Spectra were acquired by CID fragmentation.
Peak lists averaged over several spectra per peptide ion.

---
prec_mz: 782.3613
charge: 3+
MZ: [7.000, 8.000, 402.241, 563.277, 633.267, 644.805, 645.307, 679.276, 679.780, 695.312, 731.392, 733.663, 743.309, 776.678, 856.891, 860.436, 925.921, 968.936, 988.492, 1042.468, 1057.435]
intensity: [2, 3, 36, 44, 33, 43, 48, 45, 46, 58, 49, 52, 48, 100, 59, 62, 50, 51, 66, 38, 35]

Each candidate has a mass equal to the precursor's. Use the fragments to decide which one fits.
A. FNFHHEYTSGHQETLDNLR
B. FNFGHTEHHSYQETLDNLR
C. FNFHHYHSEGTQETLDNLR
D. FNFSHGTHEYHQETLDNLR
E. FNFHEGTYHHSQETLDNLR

D fits best. In terms of matched b and y ions, the counts are 9 for A, 8 for B, 8 for C, 13 for D and 8 for E.

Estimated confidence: almost certain, 99%
Fragment assignments:
y3: 402.241
y9^2: 563.277
b5: 633.267
y10^2: 644.805
y10^2+i: 645.307
b11^2: 679.276
b11^2+i: 679.780
y17^3: 695.312
y6: 731.392
b12^2: 743.309
precursor-17^3: 776.678
y14^2: 856.891
y7: 860.436
y16^2: 968.936
y8: 988.492
y17^2: 1042.468
b9: 1057.435